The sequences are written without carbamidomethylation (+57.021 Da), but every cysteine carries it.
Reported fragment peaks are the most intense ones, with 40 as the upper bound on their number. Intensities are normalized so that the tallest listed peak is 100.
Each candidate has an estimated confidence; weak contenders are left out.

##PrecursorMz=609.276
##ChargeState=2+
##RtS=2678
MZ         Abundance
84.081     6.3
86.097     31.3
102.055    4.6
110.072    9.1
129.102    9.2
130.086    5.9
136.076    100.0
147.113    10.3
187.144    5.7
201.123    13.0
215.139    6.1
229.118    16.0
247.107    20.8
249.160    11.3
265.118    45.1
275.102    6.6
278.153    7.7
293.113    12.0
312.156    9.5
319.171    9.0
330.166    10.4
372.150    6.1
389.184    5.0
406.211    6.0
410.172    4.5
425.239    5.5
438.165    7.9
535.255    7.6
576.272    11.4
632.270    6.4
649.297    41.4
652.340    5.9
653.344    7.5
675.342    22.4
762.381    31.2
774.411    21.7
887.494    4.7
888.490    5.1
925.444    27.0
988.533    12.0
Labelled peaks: y1+ at 147.113 | y2+ at 278.153 | y3+ at 406.211 | y4+ at 535.255 | y5+ at 649.297 | y6+ at 762.381 | y7+ at 925.444 | b2+ at 293.113 | y1-H2O+ at 129.102 | y1-NH3+ at 130.086 | y3-NH3+ at 389.184 | y5-NH3+ at 632.270 | b2-H2O+ at 275.102 | b3-H2O+ at 438.165 | a1+ at 102.055 | a2+ at 265.118 | int(NEQ) at 372.150 | imm K-NH3 at 84.081 | imm L/I at 86.097 | imm Y at 136.076
Interpretation: EYYLNEQMK [very strong]
Chemical formula: C54H80N12O18S
Share of listed intensity explained: 64%
Bond coverage: 7 of 8
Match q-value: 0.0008
Neutral mass: 1216.537 Da
Stretches of unproven order: E1-Y2
Probable co-eluting peptide: VETIVVAADGSR/2 at m/z 608.83, with b2+ at 229.118 | y3+ at 319.171 | b3+ at 330.166 | y6+ at 576.272 | y7+ at 675.342 | y8+ at 774.411 | y9+ at 887.494

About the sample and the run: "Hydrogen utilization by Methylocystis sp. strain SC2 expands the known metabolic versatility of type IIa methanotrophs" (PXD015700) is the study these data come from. This one is from Methylocystis hydrogenophila. Experimental condition: strain: SC2; material: cells. Proteolytic enzyme: trypsin. The instrument in this experiment was Q Exactive.